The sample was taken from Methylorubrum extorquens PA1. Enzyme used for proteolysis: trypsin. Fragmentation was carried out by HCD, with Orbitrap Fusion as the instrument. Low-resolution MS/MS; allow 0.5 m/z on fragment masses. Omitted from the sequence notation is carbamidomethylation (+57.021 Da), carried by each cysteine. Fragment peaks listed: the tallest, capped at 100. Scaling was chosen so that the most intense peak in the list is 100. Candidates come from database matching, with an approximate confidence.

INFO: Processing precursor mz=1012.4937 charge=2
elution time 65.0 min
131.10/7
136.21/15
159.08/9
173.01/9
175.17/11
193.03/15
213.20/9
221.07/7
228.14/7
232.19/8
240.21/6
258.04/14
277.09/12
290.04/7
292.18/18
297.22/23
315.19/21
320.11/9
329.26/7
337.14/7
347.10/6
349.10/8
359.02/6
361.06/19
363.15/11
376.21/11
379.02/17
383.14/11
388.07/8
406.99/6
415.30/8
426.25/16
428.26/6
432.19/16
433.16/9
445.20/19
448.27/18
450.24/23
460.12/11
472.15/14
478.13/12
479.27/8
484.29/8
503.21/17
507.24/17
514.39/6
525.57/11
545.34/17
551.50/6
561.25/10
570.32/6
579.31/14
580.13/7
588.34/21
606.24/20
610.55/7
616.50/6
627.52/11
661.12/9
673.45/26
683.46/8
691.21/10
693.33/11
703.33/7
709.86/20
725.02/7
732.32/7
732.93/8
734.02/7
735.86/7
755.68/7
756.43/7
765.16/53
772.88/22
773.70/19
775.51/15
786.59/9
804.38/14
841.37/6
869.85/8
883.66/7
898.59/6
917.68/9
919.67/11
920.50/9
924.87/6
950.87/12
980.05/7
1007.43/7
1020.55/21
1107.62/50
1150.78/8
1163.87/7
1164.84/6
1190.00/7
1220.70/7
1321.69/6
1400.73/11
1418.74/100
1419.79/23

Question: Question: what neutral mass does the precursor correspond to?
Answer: (m/z − 1.00728) × 2 = 2022.973 Da.

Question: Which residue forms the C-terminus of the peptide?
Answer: Arginine, R.

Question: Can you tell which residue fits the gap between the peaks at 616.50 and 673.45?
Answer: The peaks are 56.95 apart, matching glycine (G) with residue mass 57.02.

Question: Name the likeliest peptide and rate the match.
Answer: SAVGYQPTLSTDMGALQER - very strong, 99%

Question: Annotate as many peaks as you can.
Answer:
131.10,a2
136.21,imm. Y
159.08,b2
175.17,y1
240.21,b3-H2O
258.04,b3
297.22,b4-H2O
315.19,b4
415.30,y3-NH3
432.19,y3
450.24,a5
478.13,b5
545.34,y4
588.34,b6-H2O
606.24,b6
616.50,y5
673.45,y6
703.33,b7
709.86,y13^2
765.16,y14-H2O^2
804.38,b8 or y7
1020.55,y9
1107.62,y10
1321.69,y12
1400.73,y13-H2O
1418.74,y13
1419.79,y13 M+1

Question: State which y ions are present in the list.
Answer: y1, y3, y4, y5, y6, y9, y10, y12 and y13.

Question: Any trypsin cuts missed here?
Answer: No, none.

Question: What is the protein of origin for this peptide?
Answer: ATP synthase subunit beta (atpD, A0A1S1P256), residues 286 to 304.

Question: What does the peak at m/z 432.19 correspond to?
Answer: The m/z 432.19 peak is y3, meaning the last 3 residues (QER), charge 1+.